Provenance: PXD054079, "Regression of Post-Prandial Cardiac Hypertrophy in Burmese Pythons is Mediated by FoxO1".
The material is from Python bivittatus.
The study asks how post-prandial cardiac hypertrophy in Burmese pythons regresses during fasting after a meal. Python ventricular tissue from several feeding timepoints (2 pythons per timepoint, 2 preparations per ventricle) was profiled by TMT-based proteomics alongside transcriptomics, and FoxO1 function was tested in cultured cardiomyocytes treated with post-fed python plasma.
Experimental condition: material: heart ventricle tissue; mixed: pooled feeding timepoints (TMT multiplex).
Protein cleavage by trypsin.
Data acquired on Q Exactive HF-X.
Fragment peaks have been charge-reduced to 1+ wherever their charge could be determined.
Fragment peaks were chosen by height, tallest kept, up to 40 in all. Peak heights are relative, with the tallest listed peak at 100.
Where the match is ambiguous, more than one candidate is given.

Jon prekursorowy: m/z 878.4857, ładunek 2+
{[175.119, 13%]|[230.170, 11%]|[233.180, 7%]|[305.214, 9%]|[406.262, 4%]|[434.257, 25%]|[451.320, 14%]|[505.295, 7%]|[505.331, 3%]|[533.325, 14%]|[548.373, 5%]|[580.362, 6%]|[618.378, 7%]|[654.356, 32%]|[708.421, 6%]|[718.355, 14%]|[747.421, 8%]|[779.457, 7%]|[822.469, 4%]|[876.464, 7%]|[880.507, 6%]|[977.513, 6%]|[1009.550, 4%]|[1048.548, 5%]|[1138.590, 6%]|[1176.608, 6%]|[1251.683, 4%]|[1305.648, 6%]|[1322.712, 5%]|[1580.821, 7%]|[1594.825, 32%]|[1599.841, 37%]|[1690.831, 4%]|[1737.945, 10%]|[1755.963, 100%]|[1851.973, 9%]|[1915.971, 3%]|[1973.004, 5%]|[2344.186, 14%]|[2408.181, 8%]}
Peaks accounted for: 451.320 = y1, 580.362 = y2, 708.421 = y3, 779.457 = y4, 880.507 = y5, 1009.550 = y6, 1138.590 = y7, 1251.683 = y8, 1322.712 = y9, 434.257 = b1, 505.295 = b2, 618.378 = b3, 747.421 = b4, 876.464 = b5, 977.513 = b6, 1048.548 = b7, 1176.608 = b8, 1305.648 = b9, 406.262 = a1, 1755.963 = precursor, 305.214 = tag ion
Hits:
  (+304.21)-EALEETAQEK(+304.21) [99%]
Precursor mass error: +1.2 ppm | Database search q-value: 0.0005 | From protein: Rab GTPase-binding effector protein 2 (RABEP2, A0A9F2KV51) | Location: 273-282 | Organism: Python bivittatus | Measured neutral mass: 1754.957 Da | Residues the ladder does not order: none